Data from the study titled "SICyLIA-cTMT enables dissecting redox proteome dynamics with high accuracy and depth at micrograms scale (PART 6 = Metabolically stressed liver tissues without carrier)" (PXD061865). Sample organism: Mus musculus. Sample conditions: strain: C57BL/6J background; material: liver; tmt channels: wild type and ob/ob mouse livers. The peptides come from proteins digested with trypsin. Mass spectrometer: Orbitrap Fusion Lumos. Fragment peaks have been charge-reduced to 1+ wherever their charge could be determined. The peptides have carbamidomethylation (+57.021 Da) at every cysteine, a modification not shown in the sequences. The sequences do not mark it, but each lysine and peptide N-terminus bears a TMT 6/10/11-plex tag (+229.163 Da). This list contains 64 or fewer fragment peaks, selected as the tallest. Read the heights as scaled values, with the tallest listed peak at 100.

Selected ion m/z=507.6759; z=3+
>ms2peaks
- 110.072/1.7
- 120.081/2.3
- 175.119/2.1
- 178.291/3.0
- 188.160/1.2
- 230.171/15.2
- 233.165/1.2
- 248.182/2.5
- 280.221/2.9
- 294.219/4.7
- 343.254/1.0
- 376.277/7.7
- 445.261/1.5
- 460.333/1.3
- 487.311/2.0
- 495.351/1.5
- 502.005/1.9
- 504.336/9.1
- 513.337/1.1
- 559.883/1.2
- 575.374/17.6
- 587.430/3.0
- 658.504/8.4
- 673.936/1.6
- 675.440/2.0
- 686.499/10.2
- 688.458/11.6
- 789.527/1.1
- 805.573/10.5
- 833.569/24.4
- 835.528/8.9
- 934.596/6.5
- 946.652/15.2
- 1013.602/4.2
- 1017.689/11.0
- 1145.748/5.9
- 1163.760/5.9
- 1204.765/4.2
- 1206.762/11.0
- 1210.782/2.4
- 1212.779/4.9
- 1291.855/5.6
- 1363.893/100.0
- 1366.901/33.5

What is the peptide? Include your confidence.
* KVFLAQK, 0.99

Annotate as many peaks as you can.
120.081 (immonium F), 230.171 (whole tag), 294.219 (b1++), 376.277 (y1+), 487.311 (y2-NH3+), 502.005 (parent-NH3+++), 504.336 (y2+), 575.374 (y3+), 587.430 (b1+), 658.504 (a2+), 686.499 (b2+), 688.458 (y4+), 805.573 (a3+), 833.569 (b3+), 835.528 (y5+), 934.596 (y6+), 946.652 (b4+), 1017.689 (b5+), 1145.748 (b6+)

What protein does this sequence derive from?
Pyruvate kinase PKM (Pkm, P52480), residues 305 to 311; the same sequence is also encoded elsewhere (other genes: 1).

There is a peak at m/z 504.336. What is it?
m/z 504.336 is assigned as y2+, that is, the last 2 residues (QK), charge 1+.